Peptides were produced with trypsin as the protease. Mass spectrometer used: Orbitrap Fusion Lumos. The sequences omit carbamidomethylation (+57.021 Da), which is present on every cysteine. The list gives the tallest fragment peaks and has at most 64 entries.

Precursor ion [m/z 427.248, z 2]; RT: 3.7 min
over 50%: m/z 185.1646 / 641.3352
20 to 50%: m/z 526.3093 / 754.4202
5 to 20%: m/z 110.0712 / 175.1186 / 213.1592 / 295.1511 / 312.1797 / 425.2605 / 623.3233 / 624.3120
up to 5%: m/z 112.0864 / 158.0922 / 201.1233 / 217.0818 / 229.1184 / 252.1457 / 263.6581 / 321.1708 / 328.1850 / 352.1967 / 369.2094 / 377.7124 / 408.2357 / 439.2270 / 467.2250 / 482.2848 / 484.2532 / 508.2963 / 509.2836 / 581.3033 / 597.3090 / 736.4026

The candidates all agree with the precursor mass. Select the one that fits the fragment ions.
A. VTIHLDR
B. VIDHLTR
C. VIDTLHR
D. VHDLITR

Choice C (VIDTLHR).

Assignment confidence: 0.99
Ion assignments: 175.1186 -> y1 | 312.1797 -> y2 | 425.2605 -> y3 | 526.3093 -> y4 | 263.6581 -> y4(2+) | 641.3352 -> y5 | 321.1708 -> y5(2+) | 754.4202 -> y6 | 377.7124 -> y6(2+) | 213.1592 -> b2 | 328.1850 -> b3 | 158.0922 -> y1-17 | 295.1511 -> y2-17 | 408.2357 -> y3-17 | 508.2963 -> y4-18 | 509.2836 -> y4-17 | 623.3233 -> y5-18 | 624.3120 -> y5-17 | 736.4026 -> y6-18 | 185.1646 -> a2 | 201.1233 -> int(ID-28) | 217.0818 -> int(DT) | 229.1184 -> int(ID) | 352.1967 -> int(TLH) | 467.2250 -> int(DTLH) | 110.0712 -> Imm-H | 112.0864 -> Imm-R-17